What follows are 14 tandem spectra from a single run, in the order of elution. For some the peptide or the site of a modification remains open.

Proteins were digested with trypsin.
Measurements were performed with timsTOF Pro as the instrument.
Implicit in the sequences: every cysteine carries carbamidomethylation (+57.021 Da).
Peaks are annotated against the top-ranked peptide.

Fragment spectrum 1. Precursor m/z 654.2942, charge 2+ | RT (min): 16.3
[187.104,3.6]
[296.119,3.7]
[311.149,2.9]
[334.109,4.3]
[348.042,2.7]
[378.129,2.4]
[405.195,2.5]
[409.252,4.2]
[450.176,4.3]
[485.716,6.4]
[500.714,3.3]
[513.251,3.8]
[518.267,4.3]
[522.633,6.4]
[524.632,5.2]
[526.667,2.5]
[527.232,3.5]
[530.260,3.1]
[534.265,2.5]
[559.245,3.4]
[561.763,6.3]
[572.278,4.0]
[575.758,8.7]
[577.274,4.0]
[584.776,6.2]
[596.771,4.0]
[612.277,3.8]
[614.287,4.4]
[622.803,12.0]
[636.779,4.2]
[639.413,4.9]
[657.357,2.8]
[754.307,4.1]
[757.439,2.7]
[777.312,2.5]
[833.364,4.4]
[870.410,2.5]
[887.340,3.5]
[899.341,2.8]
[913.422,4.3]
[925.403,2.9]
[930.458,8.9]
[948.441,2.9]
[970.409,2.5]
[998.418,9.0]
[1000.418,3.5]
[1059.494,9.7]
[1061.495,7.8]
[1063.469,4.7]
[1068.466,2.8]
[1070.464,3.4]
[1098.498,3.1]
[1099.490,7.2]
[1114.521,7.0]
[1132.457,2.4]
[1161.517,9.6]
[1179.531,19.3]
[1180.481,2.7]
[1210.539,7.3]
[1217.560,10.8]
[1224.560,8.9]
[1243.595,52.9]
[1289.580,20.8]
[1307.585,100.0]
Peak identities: no ion series assigned
Peptide call: unidentified

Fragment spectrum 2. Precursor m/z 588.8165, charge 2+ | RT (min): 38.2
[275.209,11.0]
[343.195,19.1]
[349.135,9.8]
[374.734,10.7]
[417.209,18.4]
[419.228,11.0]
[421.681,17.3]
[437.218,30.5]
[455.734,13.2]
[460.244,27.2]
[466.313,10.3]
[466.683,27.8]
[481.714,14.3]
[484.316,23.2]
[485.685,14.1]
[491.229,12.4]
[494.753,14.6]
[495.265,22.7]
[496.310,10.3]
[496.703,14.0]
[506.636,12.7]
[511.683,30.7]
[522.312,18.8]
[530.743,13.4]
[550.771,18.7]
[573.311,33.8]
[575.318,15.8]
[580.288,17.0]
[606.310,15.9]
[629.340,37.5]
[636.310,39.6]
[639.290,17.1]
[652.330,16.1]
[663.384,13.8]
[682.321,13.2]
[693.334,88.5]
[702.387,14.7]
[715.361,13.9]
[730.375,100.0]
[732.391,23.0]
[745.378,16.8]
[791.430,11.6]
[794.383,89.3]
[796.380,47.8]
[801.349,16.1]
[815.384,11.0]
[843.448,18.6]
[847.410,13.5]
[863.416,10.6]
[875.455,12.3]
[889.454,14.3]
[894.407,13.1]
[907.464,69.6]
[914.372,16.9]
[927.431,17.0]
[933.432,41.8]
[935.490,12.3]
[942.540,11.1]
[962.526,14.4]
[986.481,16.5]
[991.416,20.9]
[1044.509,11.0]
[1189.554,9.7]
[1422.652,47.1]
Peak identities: 636.310: y6; 693.334: y7 +G; 794.383: y8 +T; 907.464: y9 +L; 484.316: b5; 889.454: b10; 629.340: y7-CH4SO; 942.540: y10-CH4SO; 495.265: y10-NH3++
Peptide call: GIVLTGGGSM[Oxidation]LR 75%

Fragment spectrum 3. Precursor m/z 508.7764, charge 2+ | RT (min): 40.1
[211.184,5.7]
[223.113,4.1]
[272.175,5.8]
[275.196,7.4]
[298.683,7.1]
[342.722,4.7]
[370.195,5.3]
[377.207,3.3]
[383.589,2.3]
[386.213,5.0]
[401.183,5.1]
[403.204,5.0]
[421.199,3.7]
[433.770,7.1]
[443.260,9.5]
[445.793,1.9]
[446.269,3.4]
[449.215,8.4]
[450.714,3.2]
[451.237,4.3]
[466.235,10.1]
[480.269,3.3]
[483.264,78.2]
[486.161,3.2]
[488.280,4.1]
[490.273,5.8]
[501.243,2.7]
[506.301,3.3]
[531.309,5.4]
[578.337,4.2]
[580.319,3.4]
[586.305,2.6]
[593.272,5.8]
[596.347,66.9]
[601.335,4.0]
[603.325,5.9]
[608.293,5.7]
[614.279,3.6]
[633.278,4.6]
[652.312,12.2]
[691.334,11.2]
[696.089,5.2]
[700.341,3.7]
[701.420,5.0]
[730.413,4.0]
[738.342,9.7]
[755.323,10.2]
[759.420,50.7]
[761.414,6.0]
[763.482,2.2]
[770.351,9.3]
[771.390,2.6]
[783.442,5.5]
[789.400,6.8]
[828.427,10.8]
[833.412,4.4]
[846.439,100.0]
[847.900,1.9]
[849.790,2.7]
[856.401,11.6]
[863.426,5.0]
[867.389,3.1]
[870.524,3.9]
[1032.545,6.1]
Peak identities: no ion series assigned
Peptide call: unidentified

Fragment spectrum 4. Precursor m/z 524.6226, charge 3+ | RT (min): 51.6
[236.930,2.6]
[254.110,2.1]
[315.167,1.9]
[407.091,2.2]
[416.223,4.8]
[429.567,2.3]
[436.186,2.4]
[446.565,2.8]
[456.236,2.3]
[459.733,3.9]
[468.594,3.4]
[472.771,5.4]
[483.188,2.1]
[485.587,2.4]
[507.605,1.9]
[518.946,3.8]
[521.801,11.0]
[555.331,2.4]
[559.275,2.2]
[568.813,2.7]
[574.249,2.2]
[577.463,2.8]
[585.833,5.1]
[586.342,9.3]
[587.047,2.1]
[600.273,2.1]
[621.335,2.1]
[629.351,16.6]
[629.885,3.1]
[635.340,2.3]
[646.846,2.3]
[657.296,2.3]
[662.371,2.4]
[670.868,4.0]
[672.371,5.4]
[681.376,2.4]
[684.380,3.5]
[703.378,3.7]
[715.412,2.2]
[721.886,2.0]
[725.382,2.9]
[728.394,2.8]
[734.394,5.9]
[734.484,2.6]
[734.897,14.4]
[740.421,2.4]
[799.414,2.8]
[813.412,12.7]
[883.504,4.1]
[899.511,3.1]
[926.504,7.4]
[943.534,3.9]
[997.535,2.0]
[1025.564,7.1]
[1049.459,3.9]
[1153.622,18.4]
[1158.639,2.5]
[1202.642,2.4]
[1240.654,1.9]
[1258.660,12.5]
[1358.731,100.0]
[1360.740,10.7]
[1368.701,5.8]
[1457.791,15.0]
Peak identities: 943.534: y7; 521.801: y8++ +V; 585.833: y9++ +Q; 629.351: y10++ +S; 1358.731: y11 +T; 1457.791: y12 +V; 315.167: b3 +NVT; 635.340: b11++; 555.331: y4-NH3; 684.380: y5-NH3; 813.412: y6-NH3; 926.504: y7-NH3; 1025.564: y8-NH3; 1153.622: y9-NH3; 1240.654: y10-NH3; 670.868: y11-H2O++; 725.382: b7-NH3; 518.946: p-NH3+++
Peptide call: NVTSQVIEELRQR 99%
Error: +2.1 ppm

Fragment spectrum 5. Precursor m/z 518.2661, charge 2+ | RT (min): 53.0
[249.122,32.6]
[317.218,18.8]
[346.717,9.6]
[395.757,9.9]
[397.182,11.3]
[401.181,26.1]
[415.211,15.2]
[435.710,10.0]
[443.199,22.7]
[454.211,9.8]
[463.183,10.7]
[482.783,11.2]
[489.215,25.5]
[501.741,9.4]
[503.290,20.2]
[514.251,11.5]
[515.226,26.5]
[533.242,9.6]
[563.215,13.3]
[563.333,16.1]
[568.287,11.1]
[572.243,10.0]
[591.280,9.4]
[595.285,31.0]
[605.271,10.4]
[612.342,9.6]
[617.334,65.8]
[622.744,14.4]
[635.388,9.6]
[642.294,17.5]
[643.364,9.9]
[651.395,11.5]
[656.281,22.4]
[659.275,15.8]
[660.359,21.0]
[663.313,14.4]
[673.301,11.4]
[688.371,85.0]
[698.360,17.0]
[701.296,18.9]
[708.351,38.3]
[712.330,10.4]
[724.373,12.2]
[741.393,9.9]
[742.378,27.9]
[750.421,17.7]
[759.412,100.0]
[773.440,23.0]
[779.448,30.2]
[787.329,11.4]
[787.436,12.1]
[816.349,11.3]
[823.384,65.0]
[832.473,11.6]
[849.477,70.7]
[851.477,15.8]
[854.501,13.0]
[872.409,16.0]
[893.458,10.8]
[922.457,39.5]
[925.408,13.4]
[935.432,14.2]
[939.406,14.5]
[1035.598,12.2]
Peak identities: 317.218: y3 +LGK; 503.290: y4 +W; 617.334: y5 +N; 688.371: y6 +A; 759.412: y7 +A; 533.242: b5; 742.378: y7-NH3; 401.181: b4-H2O; 515.226: b5-H2O; 701.296: b6-H2O; 872.409: b8-NH3; 249.122: a2; 443.199: internal-AANW
Peptide call: EFAANWLGK 90%
Error: -0.9 ppm

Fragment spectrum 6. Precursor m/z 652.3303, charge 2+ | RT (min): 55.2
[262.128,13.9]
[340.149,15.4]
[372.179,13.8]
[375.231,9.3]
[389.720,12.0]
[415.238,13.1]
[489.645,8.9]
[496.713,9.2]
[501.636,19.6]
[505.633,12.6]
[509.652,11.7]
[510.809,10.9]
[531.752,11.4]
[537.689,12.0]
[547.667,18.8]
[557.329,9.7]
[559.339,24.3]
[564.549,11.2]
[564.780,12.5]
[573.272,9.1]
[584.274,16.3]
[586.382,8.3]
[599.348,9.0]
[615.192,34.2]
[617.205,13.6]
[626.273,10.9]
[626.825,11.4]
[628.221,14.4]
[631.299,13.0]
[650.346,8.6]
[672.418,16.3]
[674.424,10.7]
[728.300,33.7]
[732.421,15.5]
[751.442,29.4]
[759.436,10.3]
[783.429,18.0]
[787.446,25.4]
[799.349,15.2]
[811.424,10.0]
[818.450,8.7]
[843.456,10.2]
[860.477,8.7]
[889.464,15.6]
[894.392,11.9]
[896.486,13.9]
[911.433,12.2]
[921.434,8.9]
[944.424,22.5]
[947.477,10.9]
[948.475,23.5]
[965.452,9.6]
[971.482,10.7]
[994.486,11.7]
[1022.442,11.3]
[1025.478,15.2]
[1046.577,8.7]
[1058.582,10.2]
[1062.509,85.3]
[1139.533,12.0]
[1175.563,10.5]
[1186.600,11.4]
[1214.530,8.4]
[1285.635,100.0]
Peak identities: 375.231: y3 +IDK; 559.339: y5 +AI; 672.418: y6 +L; 787.446: y7 +D; 947.477: y8 +C; 1062.509: y9 +D; 531.752: y9++; 1175.563: y10 +L; 340.149: b3-NH3; 615.192: b5-NH3; 728.300: b6-NH3; 911.433: b8-H2O; 1025.478: b9-NH3; 1139.533: b10-H2O
Peptide call: QLDCDLAIIDK 95%
Error: -2.2 ppm

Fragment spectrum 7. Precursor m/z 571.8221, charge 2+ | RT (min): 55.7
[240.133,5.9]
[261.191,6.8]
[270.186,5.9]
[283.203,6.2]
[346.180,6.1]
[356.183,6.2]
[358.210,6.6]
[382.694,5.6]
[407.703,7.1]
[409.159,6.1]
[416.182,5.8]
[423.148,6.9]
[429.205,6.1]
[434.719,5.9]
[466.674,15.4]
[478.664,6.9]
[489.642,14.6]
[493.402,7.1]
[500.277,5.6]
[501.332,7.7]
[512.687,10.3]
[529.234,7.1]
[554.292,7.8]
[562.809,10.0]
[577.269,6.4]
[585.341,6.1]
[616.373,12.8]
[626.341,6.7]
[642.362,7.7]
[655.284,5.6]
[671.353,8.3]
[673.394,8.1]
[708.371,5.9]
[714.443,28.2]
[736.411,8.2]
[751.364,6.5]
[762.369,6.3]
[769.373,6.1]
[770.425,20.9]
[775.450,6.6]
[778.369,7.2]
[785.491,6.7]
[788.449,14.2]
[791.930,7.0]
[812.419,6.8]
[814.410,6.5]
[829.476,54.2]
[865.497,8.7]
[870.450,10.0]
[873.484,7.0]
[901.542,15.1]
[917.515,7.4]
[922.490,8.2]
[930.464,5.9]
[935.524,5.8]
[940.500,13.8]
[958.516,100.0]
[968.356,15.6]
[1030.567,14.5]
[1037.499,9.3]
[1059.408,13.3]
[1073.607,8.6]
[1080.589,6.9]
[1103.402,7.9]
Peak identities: 501.332: y4; 714.443: y6 +VN; 829.476: y7 +D; 958.516: y8 +E; 429.205: b4; 940.500: y8-H2O; 562.809: p-H2O++
Peptide call: ALEDVNQLLK 70%

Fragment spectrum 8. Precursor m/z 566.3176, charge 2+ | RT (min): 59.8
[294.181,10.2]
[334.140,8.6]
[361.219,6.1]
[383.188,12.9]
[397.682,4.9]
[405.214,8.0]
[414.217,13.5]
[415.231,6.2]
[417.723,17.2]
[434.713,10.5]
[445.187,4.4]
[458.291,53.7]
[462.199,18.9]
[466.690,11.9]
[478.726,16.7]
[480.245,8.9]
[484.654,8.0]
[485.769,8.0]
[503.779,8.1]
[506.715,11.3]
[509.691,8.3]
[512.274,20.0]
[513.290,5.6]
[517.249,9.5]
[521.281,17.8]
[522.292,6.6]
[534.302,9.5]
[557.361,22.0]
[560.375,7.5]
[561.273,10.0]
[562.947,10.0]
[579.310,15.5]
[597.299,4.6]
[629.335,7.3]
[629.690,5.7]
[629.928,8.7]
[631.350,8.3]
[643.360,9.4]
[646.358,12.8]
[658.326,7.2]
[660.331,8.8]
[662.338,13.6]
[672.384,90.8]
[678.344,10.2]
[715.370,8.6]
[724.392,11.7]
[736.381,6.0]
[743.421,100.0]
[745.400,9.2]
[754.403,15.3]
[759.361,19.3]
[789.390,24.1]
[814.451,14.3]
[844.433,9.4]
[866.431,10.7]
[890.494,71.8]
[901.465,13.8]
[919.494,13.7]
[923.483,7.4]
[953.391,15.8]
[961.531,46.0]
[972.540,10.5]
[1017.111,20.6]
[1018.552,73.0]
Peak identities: no ion series assigned
Peptide call: no reliable match

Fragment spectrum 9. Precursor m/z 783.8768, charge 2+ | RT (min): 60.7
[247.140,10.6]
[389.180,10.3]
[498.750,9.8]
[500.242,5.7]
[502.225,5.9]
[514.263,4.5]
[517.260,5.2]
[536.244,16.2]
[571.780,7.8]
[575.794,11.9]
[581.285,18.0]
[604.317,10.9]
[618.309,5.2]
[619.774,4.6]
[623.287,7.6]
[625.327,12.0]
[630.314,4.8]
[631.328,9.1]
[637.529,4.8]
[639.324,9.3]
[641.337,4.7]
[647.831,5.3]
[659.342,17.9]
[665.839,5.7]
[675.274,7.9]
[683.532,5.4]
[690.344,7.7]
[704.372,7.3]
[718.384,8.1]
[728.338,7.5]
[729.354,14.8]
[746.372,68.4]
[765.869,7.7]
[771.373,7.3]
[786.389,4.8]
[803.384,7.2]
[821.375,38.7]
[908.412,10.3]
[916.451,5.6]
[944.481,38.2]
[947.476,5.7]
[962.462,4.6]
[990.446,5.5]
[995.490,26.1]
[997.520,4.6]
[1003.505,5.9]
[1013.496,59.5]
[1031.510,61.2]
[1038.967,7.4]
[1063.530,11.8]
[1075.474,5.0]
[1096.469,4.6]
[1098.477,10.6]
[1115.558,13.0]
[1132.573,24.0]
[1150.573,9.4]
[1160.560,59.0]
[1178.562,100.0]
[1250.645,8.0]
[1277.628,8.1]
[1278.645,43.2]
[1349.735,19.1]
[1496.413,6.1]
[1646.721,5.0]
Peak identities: no ion series assigned
Peptide call: no reliable match

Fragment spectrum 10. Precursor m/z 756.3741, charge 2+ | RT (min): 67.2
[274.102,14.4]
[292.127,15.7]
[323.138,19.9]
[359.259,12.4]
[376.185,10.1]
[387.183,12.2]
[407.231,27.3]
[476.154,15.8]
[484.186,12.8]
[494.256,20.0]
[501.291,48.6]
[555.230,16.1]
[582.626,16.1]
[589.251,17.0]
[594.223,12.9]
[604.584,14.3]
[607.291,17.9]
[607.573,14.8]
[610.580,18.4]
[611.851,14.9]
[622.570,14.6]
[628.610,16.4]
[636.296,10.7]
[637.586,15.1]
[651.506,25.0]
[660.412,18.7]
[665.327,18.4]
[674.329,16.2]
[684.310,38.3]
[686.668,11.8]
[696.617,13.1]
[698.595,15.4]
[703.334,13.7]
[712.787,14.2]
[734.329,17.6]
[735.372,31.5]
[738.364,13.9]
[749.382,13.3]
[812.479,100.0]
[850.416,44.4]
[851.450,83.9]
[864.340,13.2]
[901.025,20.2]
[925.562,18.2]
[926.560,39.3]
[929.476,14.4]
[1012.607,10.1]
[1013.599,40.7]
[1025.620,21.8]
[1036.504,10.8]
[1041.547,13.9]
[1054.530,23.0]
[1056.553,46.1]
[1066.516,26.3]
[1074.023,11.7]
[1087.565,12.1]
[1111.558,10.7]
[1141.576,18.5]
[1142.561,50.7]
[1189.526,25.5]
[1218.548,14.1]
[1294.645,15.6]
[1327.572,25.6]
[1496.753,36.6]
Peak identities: no ion series assigned
Peptide call: unknown

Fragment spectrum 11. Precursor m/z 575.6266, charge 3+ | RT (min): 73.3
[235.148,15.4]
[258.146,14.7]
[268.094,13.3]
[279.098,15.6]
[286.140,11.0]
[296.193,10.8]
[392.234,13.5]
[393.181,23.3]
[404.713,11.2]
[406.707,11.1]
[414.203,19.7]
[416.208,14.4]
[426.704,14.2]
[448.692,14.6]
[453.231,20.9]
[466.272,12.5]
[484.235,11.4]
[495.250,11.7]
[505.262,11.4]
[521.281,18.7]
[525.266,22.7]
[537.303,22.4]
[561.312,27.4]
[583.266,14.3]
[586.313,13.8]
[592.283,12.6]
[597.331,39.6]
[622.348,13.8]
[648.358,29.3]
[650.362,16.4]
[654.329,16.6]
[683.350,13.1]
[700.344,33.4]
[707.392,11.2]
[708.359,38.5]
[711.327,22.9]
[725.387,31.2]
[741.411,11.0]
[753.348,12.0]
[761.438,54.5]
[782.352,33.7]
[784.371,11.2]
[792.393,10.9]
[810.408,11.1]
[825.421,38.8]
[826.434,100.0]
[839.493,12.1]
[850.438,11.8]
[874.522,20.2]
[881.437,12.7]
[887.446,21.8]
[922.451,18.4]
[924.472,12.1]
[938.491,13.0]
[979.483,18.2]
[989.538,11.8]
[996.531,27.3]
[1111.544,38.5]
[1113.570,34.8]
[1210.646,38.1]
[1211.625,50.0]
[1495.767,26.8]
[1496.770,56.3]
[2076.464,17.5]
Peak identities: 597.331: y5; 725.387: y6 +Q; 826.434: y7 +T; 996.531: y9 +AV; 1210.646: y11 +VD; 1495.767: y14 +DGI; 258.146: y2-H2O; 708.359: y6-NH3; 404.713: y7-H2O++; 711.327: b8-H2O; 782.352: b9-H2O; 881.437: b10-H2O; 286.140: internal-DGI
Peptide call: AGTDGIVDAVTQALHEK 90%
Error: -9.3 ppm

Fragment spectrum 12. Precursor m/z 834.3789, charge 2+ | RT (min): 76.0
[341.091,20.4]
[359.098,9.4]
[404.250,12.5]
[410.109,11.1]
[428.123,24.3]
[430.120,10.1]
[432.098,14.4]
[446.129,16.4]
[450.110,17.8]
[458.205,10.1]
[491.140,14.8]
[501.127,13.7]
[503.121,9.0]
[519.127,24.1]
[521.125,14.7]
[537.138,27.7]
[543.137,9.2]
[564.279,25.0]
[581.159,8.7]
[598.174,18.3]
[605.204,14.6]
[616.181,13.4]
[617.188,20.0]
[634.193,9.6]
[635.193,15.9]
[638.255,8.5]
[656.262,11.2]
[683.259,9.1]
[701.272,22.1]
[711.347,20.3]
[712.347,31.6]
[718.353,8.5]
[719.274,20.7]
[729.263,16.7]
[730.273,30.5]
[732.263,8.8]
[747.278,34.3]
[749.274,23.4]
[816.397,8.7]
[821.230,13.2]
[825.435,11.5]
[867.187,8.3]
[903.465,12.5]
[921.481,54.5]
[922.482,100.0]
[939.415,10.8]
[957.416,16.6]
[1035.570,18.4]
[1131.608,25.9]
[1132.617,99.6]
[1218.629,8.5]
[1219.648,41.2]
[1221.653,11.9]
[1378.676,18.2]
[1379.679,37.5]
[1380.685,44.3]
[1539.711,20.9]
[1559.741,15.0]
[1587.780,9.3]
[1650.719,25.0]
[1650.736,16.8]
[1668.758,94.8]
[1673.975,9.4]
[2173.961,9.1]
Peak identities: no ion series assigned
Peptide call: unassigned

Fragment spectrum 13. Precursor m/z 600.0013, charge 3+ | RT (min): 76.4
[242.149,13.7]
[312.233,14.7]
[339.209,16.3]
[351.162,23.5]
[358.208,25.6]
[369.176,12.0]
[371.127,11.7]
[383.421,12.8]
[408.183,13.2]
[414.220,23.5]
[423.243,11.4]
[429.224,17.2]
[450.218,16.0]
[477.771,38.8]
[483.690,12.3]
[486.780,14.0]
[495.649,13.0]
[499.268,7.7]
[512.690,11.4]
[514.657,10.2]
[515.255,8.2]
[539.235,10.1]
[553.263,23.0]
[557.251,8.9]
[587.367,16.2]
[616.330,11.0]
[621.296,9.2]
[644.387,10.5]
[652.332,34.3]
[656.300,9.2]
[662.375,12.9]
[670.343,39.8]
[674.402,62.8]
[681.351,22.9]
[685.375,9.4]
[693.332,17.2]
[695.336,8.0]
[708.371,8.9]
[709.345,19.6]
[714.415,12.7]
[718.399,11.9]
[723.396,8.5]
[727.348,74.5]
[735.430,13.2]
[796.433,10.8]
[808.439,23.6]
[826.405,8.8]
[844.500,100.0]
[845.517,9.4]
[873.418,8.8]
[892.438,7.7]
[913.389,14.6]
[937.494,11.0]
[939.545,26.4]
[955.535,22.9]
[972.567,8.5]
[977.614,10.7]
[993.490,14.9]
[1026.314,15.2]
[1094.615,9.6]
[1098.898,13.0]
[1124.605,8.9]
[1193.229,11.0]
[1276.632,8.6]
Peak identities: no ion series assigned
Peptide call: not identified

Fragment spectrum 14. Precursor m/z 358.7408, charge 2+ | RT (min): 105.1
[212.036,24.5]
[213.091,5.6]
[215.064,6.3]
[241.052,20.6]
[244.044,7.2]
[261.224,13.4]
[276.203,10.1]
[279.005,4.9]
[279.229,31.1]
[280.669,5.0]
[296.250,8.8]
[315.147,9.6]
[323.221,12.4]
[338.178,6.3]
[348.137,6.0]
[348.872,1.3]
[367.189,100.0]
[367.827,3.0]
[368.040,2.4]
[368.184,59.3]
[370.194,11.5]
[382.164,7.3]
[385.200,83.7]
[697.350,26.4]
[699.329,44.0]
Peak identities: no ion series assigned
Peptide call: no confident match